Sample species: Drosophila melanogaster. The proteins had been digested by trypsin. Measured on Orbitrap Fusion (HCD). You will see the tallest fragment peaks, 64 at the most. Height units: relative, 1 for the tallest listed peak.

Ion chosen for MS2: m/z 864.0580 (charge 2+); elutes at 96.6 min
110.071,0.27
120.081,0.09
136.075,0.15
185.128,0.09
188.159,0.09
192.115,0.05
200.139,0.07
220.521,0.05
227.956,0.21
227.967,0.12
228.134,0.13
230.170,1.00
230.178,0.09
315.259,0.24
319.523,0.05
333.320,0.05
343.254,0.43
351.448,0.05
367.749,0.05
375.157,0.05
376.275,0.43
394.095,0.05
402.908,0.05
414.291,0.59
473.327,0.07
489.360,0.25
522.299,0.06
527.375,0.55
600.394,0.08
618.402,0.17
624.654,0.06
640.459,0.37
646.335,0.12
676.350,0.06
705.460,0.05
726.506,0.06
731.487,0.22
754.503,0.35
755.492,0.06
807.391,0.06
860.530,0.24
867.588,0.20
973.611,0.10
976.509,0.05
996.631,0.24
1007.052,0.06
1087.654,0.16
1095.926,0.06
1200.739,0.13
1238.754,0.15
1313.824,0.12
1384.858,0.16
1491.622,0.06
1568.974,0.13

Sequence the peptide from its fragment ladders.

Given a precursor m/z of 864.0580 and a charge of 2+, the neutral mass equals 1726.101 Da.

Reading the y ions from the C-terminus, with water plus a proton (19.018) as the start:
y1 376.275: +357.257 = K(+229.16)
y2 489.360: +113.085 = L/I
y3 618.402: +129.042 = E
y4 731.487: +113.085 = L/I
y5 860.530: +129.043 = E
y6 973.611: +113.081 = L/I
y7 1087.654: +114.043 = N
y8 1200.739: +113.085 = L/I
y9 1313.824: +113.085 = L/I
y10 1384.858: +71.034 = A
Subtract the last y ion from the whole peptide (MH+): 342.25 = L/I with the terminal +229.16

b series, N-terminal end first, starting from the mass of a proton (1.007):
b1 343.254: +342.247 = L/I with the terminal +229.16
b2 414.291: +71.037 = A
b3 527.375: +113.084 = L/I
b4 640.459: +113.084 = L/I
b5 754.503: +114.044 = N
b6 867.588: +113.085 = L/I
b7 996.631: +129.043 = E
b9 1238.754: +242.123 = possibly E + L/I
Subtracting water and the last b ion from MH+: 470.34 = possibly K(+229.16) + L/I

Peptide match [TMT6plex]-IALLNIELELK[TMT6plex]; calc. mass 1726.101 Da. Caveat: nothing in these steps tells L from I.

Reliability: secure
Fragment assignments: 185.128 (internal AL), 200.139 (internal LN-CO), 228.134 (internal LN), 230.170 (cleaved tag), 315.259 (a1), 343.254 (b1), 376.275 (y1), 414.291 (b2), 489.360 (y2), 527.375 (b3), 600.394 (y3-H2O), 618.402 (y3), 640.459 (b4), 726.506 (a5), 731.487 (y4), 754.503 (b5), 860.530 (y5), 867.588 (b6), 973.611 (y6), 996.631 (b7), 1087.654 (y7), 1200.739 (y8), 1238.754 (b9), 1313.824 (y9), 1384.858 (y10)